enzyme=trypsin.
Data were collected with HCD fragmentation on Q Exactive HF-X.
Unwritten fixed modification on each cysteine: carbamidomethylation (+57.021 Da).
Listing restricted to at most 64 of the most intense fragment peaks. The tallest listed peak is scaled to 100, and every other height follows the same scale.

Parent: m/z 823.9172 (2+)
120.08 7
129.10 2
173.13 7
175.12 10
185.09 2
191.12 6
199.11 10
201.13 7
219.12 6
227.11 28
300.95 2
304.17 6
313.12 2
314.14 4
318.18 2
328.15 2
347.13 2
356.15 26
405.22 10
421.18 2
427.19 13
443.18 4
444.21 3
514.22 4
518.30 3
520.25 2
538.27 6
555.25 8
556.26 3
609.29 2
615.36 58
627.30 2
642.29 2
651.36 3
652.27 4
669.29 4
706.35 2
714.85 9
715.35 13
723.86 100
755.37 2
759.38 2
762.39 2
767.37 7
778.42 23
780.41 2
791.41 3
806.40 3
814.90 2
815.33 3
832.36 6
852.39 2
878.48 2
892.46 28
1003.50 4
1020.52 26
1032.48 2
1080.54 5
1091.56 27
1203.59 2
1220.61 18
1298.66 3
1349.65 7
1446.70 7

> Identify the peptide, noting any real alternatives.
LSPEEAQNYPLTER
Confidence: 99%

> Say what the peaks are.
  173.13 a2
  175.12 y1
  185.09 int SP
  199.11 int PE-CO
  201.13 b2
  227.11 int PE
  304.17 y2
  314.14 int SPE
  356.15 int PEE
  405.22 y3
  427.19 int PEEA
  443.18 int SPEE
  518.30 y4
  555.25 int PEEAQ
  556.26 b5
  609.29 b6-H2O
  615.36 y5
  627.30 b6
  669.29 int PEEAQN
  714.85 y12-H2O²⁺
  715.35 y12-NH3²⁺
  723.86 y12²⁺
  755.37 b7
  767.37 y13²⁺
  778.42 y6
  814.90 parent-H2O²⁺
  852.39 b8-NH3
  892.46 y7
  1003.50 y8-NH3
  1020.52 y8
  1032.48 b9
  1091.56 y9
  1203.59 y10-NH3
  1220.61 y10
  1349.65 y11
  1446.70 y12

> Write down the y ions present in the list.
y1, y2, y3, y4, y5, y6, y7, y8, y9, y10, y11, y12 and y13.